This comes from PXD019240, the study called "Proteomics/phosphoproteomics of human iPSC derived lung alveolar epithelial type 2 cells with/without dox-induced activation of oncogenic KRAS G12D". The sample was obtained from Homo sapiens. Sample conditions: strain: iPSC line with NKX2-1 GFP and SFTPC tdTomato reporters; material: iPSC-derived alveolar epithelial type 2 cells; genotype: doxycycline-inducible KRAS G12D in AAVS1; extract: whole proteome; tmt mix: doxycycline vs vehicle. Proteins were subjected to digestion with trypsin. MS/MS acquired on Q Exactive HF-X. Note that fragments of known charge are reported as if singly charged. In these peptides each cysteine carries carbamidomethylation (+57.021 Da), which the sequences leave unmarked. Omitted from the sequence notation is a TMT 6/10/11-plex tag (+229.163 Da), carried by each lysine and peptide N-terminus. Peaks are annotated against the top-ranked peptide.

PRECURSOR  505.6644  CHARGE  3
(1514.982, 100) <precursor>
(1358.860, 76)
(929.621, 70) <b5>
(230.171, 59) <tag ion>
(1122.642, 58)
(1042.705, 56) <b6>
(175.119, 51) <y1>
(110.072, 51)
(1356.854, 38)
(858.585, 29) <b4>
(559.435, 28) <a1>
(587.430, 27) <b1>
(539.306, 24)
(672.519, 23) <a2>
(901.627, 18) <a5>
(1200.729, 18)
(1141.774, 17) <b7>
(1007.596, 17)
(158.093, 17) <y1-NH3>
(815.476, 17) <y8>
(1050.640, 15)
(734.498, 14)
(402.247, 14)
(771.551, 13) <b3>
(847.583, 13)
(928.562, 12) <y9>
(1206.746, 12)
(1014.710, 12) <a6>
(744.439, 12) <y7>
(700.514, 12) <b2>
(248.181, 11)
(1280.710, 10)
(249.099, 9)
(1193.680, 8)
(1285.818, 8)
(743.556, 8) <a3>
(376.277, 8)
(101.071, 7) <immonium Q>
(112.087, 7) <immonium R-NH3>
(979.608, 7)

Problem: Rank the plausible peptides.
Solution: KIASAIVQAR
Conf.: very high, 99%

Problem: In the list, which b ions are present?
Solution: b1, b2, b3, b4, b5, b6 and b7.

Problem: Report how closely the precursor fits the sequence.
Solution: The m/z should be 505.6643 in theory, so the error is +0.2 ppm.

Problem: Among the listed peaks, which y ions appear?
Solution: y1, y7, y8 and y9.

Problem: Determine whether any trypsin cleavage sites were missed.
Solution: 1, located after K1.